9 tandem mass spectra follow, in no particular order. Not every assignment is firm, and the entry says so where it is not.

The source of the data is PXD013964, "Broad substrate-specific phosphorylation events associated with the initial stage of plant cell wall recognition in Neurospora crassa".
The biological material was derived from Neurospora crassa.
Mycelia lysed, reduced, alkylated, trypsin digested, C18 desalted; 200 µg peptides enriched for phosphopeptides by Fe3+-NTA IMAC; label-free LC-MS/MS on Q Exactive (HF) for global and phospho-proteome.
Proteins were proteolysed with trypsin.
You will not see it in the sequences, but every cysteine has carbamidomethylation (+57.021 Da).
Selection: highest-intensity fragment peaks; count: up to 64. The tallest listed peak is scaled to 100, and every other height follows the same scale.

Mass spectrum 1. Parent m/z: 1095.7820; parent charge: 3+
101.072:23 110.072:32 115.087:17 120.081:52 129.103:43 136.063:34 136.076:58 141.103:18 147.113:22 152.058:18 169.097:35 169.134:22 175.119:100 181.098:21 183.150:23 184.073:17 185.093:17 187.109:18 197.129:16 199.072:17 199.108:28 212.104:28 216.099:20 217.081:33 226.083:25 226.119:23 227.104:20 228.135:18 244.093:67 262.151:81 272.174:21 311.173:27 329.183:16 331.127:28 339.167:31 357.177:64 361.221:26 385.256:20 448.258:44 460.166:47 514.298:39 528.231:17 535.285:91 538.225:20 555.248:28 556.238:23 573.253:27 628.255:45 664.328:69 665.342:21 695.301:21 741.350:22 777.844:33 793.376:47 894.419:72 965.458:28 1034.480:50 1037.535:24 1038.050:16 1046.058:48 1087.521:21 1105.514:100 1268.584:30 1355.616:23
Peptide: SENELMSVLNGADEDNNSYAS[+79.9663]ATEESSVSR, confident
Precursor error: -1.8 ppm
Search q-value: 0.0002
Precursor neutral mass: 3284.324 Da
Fragment ions:
1105.514,y11-H3PO4
175.119,y1
535.285,y5
262.151,y2
894.419,y8
664.328,y6
244.093,int EN
357.177,int NEL
136.076,immonium Y
1034.480,y10-H3PO4
793.376,y7
460.166,b4
448.258,y4
169.097,int SV-H2O
217.081,b2
339.167,int NEL-H2O
1268.584,y12-H3PO4
331.127,b3
965.458,y9
555.248,b5-H2O
573.253,b5
361.221,y3
226.083,int EN-H2O
1355.616,y13-H3PO4
216.099,int EN-CO
228.135,int LN
187.109,int SV
199.072,b2-H2O

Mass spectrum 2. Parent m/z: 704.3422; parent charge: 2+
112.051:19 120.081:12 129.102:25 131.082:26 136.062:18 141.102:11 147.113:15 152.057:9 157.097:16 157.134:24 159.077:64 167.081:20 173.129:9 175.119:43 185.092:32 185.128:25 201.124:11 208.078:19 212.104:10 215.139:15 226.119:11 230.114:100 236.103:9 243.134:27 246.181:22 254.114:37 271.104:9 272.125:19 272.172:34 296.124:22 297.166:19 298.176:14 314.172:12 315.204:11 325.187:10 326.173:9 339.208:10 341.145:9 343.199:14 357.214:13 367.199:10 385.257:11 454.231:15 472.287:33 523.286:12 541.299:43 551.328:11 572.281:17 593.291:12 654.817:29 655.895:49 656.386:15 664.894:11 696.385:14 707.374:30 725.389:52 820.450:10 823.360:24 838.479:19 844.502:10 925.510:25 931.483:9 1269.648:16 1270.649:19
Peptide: SAALELPSS[+79.9663]PEVK, fairly confident; SAALELPS[+79.9663]SPEVK, doubtful
Precursor error: +0.3 ppm
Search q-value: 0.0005
Precursor neutral mass: 1406.670 Da
Fragment ions, assuming the first:
230.114,b3
159.077,b2
725.389,y7-H3PO4
541.299,y5-H3PO4
131.082,a2
129.102,y1-H2O
823.360,y7
246.181,y2
454.231,b5-H2O
147.113,y1
298.176,int LPS
343.199,b4
357.214,y3-H2O
314.172,int ALE
315.204,a4
212.104,b3-H2O
325.187,b4-H2O
326.173,int PEV

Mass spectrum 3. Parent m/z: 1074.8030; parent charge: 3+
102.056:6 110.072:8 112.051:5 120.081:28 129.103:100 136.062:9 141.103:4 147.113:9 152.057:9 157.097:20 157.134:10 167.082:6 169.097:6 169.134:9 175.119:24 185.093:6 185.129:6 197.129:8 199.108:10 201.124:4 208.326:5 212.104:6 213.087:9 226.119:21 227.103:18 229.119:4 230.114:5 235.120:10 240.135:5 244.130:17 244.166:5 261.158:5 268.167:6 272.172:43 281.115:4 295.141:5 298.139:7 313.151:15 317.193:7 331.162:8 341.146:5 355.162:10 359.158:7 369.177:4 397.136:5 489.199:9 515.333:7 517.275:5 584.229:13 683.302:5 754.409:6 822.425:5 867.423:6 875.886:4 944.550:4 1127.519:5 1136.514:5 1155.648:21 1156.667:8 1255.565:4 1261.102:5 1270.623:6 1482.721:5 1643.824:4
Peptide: QTTM[+15.9949]M[+15.9949]S[+79.9663]NASDDTAIPEFDPNSTAGILVQR, tentative; QTTM[+15.9949]M[+15.9949]SNAS[+79.9663]DDTAIPEFDPNSTAGILVQR, doubtful; QTTM[+15.9949]M[+15.9949]SNASDDT[+79.9663]AIPEFDPNSTAGILVQR, doubtful; QTT[+79.9663]M[+15.9949]M[+15.9949]SNASDDTAIPEFDPNSTAGILVQR, doubtful
Precursor neutral mass: 3221.387 Da
Fragment ions, assuming the first:
120.081,immonium F
175.119,y1
1155.648,y11
313.151,b3-H2O
489.199,int PEFD
213.087,b2-NH3
331.162,b3
515.333,y4
102.056,immonium E
212.104,b2-H2O
822.425,y15^2
230.114,b2
944.550,y9

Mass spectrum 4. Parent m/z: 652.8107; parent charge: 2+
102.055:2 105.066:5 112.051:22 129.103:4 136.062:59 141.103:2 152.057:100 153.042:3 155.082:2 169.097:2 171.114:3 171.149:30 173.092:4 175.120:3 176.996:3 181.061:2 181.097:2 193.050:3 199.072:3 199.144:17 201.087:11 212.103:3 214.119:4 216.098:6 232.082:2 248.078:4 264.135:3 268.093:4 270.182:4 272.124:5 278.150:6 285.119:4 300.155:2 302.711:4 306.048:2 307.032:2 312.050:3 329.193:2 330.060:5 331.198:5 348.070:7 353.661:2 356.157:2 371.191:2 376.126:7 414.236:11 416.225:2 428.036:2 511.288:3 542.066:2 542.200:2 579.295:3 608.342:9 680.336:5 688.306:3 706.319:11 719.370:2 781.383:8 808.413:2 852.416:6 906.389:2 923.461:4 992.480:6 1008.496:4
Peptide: VVAEAEPPT[+79.9663]PSK, fairly confident
Precursor error: +0.6 ppm
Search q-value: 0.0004
Precursor neutral mass: 1303.607 Da
Fragment ions:
171.149,a2
199.144,b2
706.319,y6
414.236,y4-H3PO4
608.342,y6-H3PO4
376.126,int PPT[+79.9663]
331.198,y3
272.124,int AEA
129.103,y1-H2O
270.182,b3
1008.496,y10-H3PO4
688.306,y6-H2O
511.288,y5-H3PO4
300.155,int VAE
371.191,int VAEA
808.413,y8-H3PO4
353.661,y6^2
906.389,y8
102.055,immonium E

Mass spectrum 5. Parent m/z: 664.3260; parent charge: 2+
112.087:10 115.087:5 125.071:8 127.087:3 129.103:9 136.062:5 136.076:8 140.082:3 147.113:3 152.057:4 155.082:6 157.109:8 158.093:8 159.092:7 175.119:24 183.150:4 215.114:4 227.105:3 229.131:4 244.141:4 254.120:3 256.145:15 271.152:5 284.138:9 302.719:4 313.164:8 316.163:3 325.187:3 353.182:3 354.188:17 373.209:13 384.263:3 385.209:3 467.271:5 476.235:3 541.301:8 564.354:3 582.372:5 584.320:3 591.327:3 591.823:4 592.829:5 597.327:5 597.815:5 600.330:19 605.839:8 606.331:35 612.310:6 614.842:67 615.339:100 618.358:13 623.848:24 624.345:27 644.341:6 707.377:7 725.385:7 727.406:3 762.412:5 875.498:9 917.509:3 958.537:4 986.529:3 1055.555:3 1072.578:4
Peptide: RSS[+79.9663]IADISSVGR, fairly confident
Precursor error: +6.1 ppm
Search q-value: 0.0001
Precursor neutral mass: 1326.637 Da
Fragment ions:
615.339,p-H3PO4^2
175.119,y1
618.358,y6
112.087,immonium R-NH3
313.164,b3-H3PO4
158.093,y1-NH3
157.109,y1-H2O
725.385,b7-H3PO4
612.310,b6-H3PO4
244.141,b2
215.114,y2-NH3
1055.555,b11-H3PO4
986.529,y10-H3PO4
917.509,y9

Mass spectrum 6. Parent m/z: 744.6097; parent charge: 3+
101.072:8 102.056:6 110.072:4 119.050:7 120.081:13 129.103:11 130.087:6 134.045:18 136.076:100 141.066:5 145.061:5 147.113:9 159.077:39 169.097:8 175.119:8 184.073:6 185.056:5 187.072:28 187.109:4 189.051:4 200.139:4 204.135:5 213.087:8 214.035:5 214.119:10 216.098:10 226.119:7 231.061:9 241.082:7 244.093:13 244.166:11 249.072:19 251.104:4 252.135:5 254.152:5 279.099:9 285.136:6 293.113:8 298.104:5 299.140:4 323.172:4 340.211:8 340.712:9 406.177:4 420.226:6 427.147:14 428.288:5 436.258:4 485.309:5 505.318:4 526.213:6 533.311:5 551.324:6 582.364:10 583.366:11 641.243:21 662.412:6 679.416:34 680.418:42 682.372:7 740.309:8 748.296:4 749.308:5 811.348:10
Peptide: VNFEQLADVS[+79.9663]DDDEYYDD, tentative
Precursor neutral mass: 2230.807 Da
Fragment ions:
136.076,immonium Y
249.072,y2
134.045,y1
120.081,immonium F
214.119,b2
231.061,y2-H2O
101.072,immonium Q
102.056,immonium E

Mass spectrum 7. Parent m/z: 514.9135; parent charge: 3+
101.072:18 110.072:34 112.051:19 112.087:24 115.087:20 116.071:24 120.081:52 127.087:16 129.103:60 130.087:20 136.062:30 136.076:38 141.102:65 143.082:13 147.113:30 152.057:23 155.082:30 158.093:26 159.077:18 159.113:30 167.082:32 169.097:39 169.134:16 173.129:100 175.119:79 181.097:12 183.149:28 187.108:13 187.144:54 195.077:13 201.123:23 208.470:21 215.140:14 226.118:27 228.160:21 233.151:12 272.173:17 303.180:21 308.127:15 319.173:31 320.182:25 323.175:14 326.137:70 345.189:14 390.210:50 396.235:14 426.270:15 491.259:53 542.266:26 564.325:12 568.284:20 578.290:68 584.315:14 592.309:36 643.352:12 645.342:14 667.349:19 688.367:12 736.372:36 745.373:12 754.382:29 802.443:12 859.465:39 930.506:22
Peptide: STRPGS[+79.9663]VSLSTAGSR, tentative; STRPGSVS[+79.9663]LSTAGSR, doubtful; S[+79.9663]TRPGSVSLSTAGSR, doubtful
Precursor neutral mass: 1541.719 Da
Fragment ions, assuming the first:
175.119,y1
578.290,y6
491.259,y5
390.210,y4
859.465,y9-H2O
592.309,b13-H3PO4^2
319.173,y3
754.382,b8-H3PO4
158.093,y1-NH3
112.087,immonium R-NH3
568.284,b6-H3PO4
667.349,b7-H3PO4
345.189,b3

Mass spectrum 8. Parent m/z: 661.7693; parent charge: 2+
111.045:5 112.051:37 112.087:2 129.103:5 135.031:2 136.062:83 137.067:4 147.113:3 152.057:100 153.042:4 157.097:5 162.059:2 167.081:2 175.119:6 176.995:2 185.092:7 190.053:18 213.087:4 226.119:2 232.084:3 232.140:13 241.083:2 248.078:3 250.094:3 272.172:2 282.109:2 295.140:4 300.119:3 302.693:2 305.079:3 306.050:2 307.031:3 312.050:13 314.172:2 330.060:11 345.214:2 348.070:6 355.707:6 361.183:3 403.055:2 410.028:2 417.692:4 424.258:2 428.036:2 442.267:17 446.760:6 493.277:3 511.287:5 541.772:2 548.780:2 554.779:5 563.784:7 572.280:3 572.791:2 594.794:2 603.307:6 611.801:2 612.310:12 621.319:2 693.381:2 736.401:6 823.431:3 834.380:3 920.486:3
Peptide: [+42.0106]-M[+15.9949]DPSPQS[+79.9663]PPTK, fairly confident
Precursor error: -1.6 ppm
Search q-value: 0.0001
Precursor neutral mass: 1321.524 Da
Fragment ions:
190.053,b1
442.267,y4
736.401,y7-H3PO4
129.103,y1-H2O
511.287,y5-H3PO4
417.692,y7^2
834.380,y7
920.486,y9-H3PO4
305.079,b2
147.113,y1
823.431,y8-H3PO4
424.258,y4-H2O
162.059,a1
241.083,b2-CH4SO
345.214,y3

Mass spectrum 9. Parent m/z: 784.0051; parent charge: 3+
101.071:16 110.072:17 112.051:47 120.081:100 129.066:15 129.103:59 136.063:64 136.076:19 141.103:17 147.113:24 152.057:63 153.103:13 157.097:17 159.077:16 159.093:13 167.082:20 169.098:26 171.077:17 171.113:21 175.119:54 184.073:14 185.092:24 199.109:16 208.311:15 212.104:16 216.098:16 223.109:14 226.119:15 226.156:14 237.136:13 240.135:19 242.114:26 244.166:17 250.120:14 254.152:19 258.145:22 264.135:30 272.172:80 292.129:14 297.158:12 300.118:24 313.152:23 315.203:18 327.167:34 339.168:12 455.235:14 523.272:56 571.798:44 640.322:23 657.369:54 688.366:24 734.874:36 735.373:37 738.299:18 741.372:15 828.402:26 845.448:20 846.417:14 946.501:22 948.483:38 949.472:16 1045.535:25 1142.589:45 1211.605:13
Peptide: GASPSDFGTPTSATFSTGQNS[+79.9663]PR, fairly confident
Precursor error: +1.0 ppm
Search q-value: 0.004
Precursor neutral mass: 2348.993 Da
Fragment ions:
120.081,immonium F
272.172,y2
175.119,y1
828.402,y8-H3PO4
300.118,int PSD
313.152,b4
640.322,y6-H3PO4
738.299,y6
216.098,b3
101.071,a2
129.066,b2
741.372,y7-H3PO4
455.235,y4-H3PO4